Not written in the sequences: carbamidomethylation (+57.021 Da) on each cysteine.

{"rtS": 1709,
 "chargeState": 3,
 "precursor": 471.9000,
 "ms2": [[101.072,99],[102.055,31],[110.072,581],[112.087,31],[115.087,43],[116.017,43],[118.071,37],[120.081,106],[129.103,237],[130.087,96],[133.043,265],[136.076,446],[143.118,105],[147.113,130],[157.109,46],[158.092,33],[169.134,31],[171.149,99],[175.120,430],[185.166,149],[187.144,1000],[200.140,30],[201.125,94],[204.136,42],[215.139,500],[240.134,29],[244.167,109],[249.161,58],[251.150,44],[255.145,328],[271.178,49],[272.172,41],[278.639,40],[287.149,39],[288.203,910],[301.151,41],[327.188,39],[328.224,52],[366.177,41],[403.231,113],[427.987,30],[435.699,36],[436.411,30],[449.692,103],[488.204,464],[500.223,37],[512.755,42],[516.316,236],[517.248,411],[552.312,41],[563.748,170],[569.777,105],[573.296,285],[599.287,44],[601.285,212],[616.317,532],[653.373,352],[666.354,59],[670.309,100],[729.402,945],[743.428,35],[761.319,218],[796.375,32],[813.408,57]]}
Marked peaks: 175.120 (y1); 288.203 (y2); 403.231 (y3); 516.316 (y4); 653.373 (y5); 327.188 (y5^2); 813.408 (y6); 488.204 (b4); 601.285 (b5); 301.151 (b5^2); 761.319 (b6); 449.692 (b7^2); 563.748 (b9^2); 157.109 (y1-18); 158.092 (y1-17); 271.178 (y2-17); 796.375 (y6-17); 573.296 (a5); 366.177 (int(HID)); 110.072 (imm(H)); 112.087 (imm(R-17)); 133.043 (imm(C(cam)))
Proposed peptide: RCGNICHIDLR 0.99
Modifications: only the fixed ones
Theoretical neutral mass: 1412.6765 Da
Precursor mass error: +1.2 ppm
Source protein: Lysine-specific demethylase 2B (KDM2B, Q8NHM5)
Location: 1291-1301
Protein's organism: Homo sapiens
Observed mass: 1412.678 Da
Likely interfering peptide: TLLVNNNR, 2+, precursor 472.27. Ions: 215.139 (b2); 328.224 (b3); 517.248 (y4); 616.317 (y5); 729.402 (y6)

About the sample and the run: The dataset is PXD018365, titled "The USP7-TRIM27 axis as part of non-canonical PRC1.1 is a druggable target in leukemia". Source species: Homo sapiens. Conditions of this sample: strain: K562; genotype: expressing GFP-RING1B; treatment: vehicle (DMSO); extract: GFP-Trap pull-down. The protein sample was treated with trypsin for digestion. Data were collected with HCD fragmentation on Q Exactive.